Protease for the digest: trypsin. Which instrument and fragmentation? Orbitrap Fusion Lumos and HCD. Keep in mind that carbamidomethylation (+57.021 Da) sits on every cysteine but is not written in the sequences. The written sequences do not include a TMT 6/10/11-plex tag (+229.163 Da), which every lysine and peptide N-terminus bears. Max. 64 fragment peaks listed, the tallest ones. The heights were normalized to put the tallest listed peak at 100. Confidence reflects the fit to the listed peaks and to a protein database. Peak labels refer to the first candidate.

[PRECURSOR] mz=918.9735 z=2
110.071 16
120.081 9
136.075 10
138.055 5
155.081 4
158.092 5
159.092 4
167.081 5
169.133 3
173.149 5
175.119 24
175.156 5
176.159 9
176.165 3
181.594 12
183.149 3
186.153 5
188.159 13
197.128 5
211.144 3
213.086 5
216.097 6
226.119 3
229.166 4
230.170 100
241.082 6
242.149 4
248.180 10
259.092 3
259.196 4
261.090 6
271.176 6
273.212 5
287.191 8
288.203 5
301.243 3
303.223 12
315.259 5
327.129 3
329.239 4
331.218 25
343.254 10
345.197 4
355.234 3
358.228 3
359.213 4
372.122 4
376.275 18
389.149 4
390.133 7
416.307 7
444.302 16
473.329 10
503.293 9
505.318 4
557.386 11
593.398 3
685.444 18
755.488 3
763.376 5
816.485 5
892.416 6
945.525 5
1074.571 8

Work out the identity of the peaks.
175.119: y1 +R
288.203: y2 +I
503.293: y4 +SQ
763.376: y6 +ME
892.416: y7 +E
331.218: b1 +T
444.302: b2 +L
557.386: b3 +L
685.444: b4 +Q
816.485: b5 +M
945.525: b6 +E
1074.571: b7 +E
158.092: y1-NH3
271.176: y2-NH3
303.223: a1
416.307: a2
355.234: internal LLQ
372.122: internal MEE-H2O
389.149: internal QME
390.133: internal MEE
230.170: tag ion

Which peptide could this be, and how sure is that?
TLLQMEEMESQIR
Reliability: very high
Other contenders: nothing close